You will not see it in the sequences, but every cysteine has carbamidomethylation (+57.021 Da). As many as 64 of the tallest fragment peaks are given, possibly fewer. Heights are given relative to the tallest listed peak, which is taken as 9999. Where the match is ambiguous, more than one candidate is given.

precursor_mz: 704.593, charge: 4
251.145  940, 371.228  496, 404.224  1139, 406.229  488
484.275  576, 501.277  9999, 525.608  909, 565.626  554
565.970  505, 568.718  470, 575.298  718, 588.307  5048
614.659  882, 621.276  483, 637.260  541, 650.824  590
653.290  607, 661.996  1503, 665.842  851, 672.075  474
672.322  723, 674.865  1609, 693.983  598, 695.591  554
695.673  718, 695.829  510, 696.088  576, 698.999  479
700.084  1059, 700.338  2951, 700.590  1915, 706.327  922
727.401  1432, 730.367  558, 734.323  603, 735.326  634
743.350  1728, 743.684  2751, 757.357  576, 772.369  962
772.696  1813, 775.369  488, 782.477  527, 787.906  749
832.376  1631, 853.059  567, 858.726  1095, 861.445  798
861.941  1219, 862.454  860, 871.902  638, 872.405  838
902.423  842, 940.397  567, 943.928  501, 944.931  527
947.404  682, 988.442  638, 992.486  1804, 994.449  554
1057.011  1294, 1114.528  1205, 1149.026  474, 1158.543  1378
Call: LKELQDLENKHPEFFDEDSPTQR
Confidence: almost certain, 99%
Close rivals: none in contention
Modifications: none
Calculated monoisotopic mass: 2814.3461 Da
Intensity explained: 67%
Backbone bonds with an ion: 14 of 22
Neutral mass: 2814.343 Da
Peak labels: 404.224 (y3 +TQR), 501.277 (y4 +P), 251.145 (y4++), 588.307 (y5 +S), 832.376 (y7 +ED), 947.404 (y8 +D), 621.276 (y10++ +FF), 734.323 (y12++ +PE), 988.442 (y16++), 735.326 (y18+++ +DL), 858.726 (y21+++ +ELQ), 371.228 (b3 +LKE), 727.401 (b6 +LQD), 674.865 (b11++), 787.906 (b13++ +PE), 525.608 (b13+++), 861.445 (b14++ +F), 992.486 (b16++ +FD), 661.996 (b16+++), 1057.011 (b17++ +E), 1114.528 (b18++ +D), 743.350 (b18+++), 772.369 (b19+++ +S), 1149.026 (b19-H2O++), 700.084 (precursor-H2O++++), 700.338 (precursor-NH3++++), 700.590 (precursor-NH3++++ isotope), 743.684 (b18+++ isotope), 861.941 (b14++ isotope)

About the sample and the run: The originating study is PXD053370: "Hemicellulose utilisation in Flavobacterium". The sample originates from Flavobacterium sp. F52. Conditions of this sample: strain: DSM2064 (UW101); material: whole cells; medium: minimal A medium with glucose. The digestion used trypsin. Recorded on Orbitrap Fusion.